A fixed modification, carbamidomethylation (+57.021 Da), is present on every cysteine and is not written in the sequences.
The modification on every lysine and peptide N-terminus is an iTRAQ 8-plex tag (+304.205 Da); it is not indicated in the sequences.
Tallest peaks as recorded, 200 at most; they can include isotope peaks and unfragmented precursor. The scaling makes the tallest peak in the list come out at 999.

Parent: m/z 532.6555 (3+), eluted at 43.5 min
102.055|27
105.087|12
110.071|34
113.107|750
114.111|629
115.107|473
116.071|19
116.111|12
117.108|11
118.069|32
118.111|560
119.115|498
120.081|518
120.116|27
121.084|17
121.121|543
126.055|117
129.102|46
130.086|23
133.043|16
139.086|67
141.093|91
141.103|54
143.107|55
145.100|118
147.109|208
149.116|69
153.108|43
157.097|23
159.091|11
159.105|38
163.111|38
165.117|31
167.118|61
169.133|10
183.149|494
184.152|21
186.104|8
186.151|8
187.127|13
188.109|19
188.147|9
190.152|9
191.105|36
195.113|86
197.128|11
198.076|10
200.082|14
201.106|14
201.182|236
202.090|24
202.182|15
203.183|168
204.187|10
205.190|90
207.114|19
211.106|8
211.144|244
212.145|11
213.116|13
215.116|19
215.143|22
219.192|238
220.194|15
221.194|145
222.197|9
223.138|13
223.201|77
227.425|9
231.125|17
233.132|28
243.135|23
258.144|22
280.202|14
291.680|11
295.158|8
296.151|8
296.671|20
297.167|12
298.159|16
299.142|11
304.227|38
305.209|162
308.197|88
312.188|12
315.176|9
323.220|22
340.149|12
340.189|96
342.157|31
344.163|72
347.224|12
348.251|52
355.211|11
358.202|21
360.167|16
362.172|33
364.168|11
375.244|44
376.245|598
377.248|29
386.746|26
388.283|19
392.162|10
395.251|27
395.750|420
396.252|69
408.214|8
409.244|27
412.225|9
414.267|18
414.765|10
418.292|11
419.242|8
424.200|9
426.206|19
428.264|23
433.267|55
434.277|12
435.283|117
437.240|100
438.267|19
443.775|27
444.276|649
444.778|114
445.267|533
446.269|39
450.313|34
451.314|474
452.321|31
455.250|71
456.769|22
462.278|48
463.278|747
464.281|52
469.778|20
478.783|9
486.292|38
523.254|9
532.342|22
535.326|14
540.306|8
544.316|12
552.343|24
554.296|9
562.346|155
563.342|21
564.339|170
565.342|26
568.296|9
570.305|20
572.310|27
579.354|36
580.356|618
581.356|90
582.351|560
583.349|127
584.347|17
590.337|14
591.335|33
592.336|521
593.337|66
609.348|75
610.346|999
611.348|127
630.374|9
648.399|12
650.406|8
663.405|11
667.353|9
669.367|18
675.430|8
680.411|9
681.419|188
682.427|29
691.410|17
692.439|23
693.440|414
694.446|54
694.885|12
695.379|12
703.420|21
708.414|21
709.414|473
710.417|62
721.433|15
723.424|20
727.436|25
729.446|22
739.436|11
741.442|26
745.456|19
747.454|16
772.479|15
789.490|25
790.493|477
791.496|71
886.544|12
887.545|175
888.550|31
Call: ASFVPPLEK [0.99]
Modifications: only the fixed ones
Cleavages seen: 8 of 8
Order not shown by the fragments: none
Fragment assignments: 451.31 y1, 580.36 y2, 693.44 y3, 347.22 y3++, 790.49 y4, 395.75 y4++, 887.55 y5, 444.28 y5++, 376.25 b1, 463.28 b2, 610.35 b3, 709.41 b4, 562.35 y2-H2O, 675.43 y3-H2O, 772.48 y4-H2O, 386.75 y4-H2O++, 445.27 b2-H2O, 592.34 b3-H2O, 691.41 b4-H2O, 348.25 a1, 435.28 a2, 582.35 a3, 681.42 a4, 167.12 internal PP-CO, 169.13 internal VP-CO, 183.15 internal PL-CO, 195.11 internal PP, 197.13 internal VP, 211.14 internal PL, 308.20 internal PPL, 437.24 internal PPLE, 102.06 immonium E, 305.21 cleaved tag, 113.11 reporter ion, 114.11 reporter ion, 115.11 reporter ion, 116.11 reporter ion, 117.11 reporter ion, 118.11 reporter ion, 119.12 reporter ion, 120.12 reporter ion, 121.12 reporter ion, 184.15 internal PL-CO isotope, 377.25 b1 isotope, 396.25 y4++ isotope, 444.78 y5++ isotope, 446.27 b2-H2O isotope, 452.32 y1 isotope, 464.28 b2 isotope, 581.36 y2 isotope, 583.35 a3 isotope, 584.35 a3 2nd isotope, 593.34 b3-H2O isotope, 611.35 b3 isotope, 682.43 a4 isotope, 694.45 y3 isotope, 710.42 b4 isotope, 791.50 y4 isotope, 888.55 y5 isotope

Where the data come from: Biological source: Capra hircus. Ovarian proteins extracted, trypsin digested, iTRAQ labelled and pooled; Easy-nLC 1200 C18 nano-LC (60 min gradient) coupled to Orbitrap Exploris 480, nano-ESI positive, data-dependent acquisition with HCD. The sample: strain: Anhui white goat; material: ovary; itraq mix: prepubertal and pubertal ovaries. Enzymatic digestion was performed using trypsin.